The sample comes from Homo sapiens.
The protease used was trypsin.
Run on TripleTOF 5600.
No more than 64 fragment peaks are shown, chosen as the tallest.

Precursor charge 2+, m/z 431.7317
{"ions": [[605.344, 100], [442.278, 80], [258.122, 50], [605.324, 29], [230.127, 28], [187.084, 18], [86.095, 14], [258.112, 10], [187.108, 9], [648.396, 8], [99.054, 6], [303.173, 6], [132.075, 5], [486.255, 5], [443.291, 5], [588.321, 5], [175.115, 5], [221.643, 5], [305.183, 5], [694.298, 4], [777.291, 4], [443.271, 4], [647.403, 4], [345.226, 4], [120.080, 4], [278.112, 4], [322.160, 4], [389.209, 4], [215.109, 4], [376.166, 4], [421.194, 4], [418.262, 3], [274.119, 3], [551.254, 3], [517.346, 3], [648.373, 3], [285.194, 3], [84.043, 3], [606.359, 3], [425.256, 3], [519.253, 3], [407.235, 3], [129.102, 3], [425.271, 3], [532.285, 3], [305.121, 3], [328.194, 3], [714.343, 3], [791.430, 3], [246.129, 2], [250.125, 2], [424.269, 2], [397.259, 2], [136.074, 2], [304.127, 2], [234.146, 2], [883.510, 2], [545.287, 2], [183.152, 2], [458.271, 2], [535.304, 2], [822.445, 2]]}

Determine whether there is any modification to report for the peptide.
No reportable modification.

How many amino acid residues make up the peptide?
Peptide length = 7 residues.

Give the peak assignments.
y_3 +LGR at 345.226 | y_4 +P at 442.278 | y_4++ at 221.643 | y_5 +Y at 605.344 | y_5++ at 303.173 | y_6 +W at 791.430 | b_2 +AW at 258.122 | b_3 +Y at 421.194 | y_3-NH3 at 328.194 | y_4-H2O at 424.269 | y_4-NH3 at 425.256 | y_5-NH3 at 588.321 | a_2 at 230.127 | Imm-L/I at 86.095 | Imm-Y at 136.074

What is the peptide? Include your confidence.
AWYPLGR
Confidence in the match: 95%

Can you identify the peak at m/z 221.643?
At m/z 221.643 the ion is y_4++, which denotes the last 4 residues (PLGR), charge 2+.

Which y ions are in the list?
y3, y4, y5 and y6.

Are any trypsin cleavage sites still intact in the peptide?
No, none.

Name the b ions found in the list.
b2 and b3.